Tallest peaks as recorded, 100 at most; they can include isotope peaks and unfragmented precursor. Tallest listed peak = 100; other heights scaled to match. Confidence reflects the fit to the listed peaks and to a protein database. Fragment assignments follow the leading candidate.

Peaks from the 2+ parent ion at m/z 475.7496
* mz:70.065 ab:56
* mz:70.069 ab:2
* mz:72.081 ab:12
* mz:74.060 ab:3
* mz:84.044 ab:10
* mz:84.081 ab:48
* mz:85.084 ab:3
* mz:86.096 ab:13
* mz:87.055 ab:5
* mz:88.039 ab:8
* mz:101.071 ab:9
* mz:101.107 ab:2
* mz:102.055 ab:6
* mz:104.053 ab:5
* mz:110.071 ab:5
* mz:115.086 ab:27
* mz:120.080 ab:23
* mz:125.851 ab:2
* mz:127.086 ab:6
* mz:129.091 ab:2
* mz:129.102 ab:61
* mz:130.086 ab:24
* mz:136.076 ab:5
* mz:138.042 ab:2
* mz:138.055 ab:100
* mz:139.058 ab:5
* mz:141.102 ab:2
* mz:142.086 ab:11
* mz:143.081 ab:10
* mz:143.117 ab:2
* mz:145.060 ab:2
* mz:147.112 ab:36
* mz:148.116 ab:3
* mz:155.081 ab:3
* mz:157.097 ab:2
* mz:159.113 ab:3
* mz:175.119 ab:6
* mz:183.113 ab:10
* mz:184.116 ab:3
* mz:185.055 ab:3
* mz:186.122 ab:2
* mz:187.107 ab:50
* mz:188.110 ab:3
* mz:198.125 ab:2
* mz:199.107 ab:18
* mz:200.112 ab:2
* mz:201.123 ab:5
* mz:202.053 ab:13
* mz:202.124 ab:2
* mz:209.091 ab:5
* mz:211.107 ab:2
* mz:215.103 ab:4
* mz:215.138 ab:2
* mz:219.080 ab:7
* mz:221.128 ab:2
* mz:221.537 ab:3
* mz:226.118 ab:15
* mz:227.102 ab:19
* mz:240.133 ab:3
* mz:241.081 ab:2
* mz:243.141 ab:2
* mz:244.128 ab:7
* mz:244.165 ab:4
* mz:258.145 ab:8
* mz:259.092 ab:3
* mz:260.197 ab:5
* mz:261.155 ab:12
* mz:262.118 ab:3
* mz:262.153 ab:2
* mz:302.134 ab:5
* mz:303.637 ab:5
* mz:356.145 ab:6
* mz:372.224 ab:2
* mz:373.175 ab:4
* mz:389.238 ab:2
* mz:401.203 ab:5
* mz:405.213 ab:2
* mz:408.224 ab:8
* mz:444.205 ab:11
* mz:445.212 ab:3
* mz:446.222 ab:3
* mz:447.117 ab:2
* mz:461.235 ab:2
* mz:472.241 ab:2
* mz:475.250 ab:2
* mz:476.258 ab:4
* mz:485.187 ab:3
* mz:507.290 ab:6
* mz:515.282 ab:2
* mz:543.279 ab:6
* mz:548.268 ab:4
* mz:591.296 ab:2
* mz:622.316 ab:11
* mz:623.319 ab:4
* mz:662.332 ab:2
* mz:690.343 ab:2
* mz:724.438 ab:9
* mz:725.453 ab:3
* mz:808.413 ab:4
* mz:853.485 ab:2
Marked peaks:
- y1, 147.112
- y2, 261.155
- y3, 408.224
- y4, 507.290
- y5, 622.316
- y6, 808.413
- b2, 143.081
- b4, 444.205
- b5, 543.279
- b6, 690.343
- y1-H2O, 129.102
- y1-NH3, 130.086
- y2-NH3, 244.128
- a2, 115.086
- a5, 515.282
- K(+58.01)DV internal, 401.203
- AK(+58.01)DV internal, 472.241
- K(+58.01)DVF internal, 548.268
- immonium V, 72.081
- immonium K-NH3, 84.081
- immonium N, 87.055
- immonium D, 88.039
- immonium K, 101.107
- immonium F, 120.080
- immonium K-NH3 isotope, 85.084
- y1 isotope, 148.116
- b4 isotope, 445.212
- y5 isotope, 623.319
Best hit: AAK(+58.01)DVFNK [more likely than not]

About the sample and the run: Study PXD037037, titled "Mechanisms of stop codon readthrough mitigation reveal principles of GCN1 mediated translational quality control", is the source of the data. Species listed for the study: Caenorhabditis elegans and Homo sapiens. Digest: trypsin. Fragmentation was carried out by HCD, with Q Exactive HF as the instrument.